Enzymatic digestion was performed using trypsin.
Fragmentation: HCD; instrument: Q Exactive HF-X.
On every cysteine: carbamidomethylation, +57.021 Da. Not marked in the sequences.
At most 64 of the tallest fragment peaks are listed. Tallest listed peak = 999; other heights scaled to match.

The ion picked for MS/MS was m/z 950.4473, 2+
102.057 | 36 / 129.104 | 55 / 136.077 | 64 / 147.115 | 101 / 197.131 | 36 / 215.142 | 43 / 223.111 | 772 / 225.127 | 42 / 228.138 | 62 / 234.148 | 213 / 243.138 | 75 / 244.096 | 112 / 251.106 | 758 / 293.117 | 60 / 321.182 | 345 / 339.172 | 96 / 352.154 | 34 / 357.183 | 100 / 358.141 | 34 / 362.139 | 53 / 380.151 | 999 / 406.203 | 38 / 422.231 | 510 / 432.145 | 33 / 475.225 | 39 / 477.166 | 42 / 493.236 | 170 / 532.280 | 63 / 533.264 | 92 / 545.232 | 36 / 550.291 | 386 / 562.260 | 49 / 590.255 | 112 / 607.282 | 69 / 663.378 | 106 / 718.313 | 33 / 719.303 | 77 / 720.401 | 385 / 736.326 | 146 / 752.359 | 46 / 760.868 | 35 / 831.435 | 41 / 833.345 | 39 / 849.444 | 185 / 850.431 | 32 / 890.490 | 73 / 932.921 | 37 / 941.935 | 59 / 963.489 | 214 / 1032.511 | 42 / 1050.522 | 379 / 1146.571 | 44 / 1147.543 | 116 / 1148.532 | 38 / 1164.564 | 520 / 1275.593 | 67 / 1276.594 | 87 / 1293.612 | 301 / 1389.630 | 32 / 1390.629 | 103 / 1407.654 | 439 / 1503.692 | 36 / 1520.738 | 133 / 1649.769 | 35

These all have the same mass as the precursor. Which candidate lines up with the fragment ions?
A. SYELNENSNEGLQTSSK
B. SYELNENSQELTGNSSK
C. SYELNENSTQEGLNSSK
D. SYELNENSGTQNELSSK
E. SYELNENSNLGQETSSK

Answer: A, SYELNENSNEGLQTSSK. b and y ions with a match: 20 for A, 16 for B, 16 for C, 16 for D and 18 for E.

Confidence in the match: very strong
Ion assignments:
102.057  immonium E
129.104  y1-18
136.077  immonium Y
147.115  y1
215.142  EL-28 internal
223.111  a2
225.127  EL-18 internal
228.138  LN internal
234.148  y2
243.138  EL internal
244.096  NE internal
251.106  b2
293.117  YE internal
321.182  y3
339.172  ELN-18 internal
352.154  a3
357.183  ELN internal
358.141  NEN internal
362.139  b3-18
380.151  b3
406.203  YEL internal
422.231  y4
475.225  b4-18
493.236  b4
532.280  y5-18
533.264  y5-17
550.291  y5
590.255  b5-17
607.282  b5
663.378  y6
718.313  b6-18
719.303  b6-17
720.401  y7
736.326  b6
752.359  y14-17(2+)
760.868  y14(2+)
831.435  y8-18
833.345  b7-17
849.444  y8
941.935  parent-17(2+)
963.489  y9
1032.511  y10-18
1050.522  y10
1147.543  y11-17
1164.564  y11
1275.593  y12-18
1276.594  y12-17
1293.612  y12
1390.629  y13-17
1407.654  y13
1520.738  y14